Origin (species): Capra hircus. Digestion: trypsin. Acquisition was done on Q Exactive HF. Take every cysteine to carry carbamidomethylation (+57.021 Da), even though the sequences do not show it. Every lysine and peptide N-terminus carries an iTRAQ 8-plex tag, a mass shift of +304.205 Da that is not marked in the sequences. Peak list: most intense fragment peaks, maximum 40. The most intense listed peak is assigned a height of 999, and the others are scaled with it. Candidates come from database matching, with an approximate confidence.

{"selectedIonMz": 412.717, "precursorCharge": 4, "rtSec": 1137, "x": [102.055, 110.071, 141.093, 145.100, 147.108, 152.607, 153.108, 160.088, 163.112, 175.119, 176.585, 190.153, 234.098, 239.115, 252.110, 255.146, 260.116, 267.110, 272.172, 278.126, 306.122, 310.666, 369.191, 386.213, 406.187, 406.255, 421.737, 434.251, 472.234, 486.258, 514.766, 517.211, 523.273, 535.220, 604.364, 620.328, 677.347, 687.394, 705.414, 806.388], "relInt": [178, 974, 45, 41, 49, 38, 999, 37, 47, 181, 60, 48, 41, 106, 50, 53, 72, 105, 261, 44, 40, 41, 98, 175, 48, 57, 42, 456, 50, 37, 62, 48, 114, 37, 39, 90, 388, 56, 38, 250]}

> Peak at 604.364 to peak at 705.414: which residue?
The interval measures 101.050 and matches threonine (T), residue mass 101.048.

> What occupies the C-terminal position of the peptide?
Arginine, symbol R.

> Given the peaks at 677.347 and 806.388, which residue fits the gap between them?
The gap equals 129.041 and corresponds to glutamate (E), which has a residue mass of 129.043.

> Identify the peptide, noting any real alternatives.
ELGTHEGPHNPR - high

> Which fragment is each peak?
175.12: y1+; 272.17: y2+; 386.21: y3+; 523.27: y4+; 620.33: y5+; 310.67: y5++; 677.35: y6+; 806.39: y7+; 472.23: y8++; 434.25: b1+; 604.36: b3+; 705.41: b4+; 421.74: b5++; 486.26: b6++; 514.77: b7++; 255.15: y2-NH3+; 369.19: y3-NH3+; 687.39: b4-H2O+; 406.26: a1+; 239.12: TH internal; 252.11: HN internal; 267.11: HE internal; 102.06: immonium E; 110.07: immonium H

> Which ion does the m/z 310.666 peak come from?
Peak at m/z 310.666, assigned y5++: the last 5 residues (PHNPR), charge 2+.

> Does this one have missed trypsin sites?
Count: 0.

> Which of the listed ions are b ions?
b1, b3, b4, b5, b6 and b7.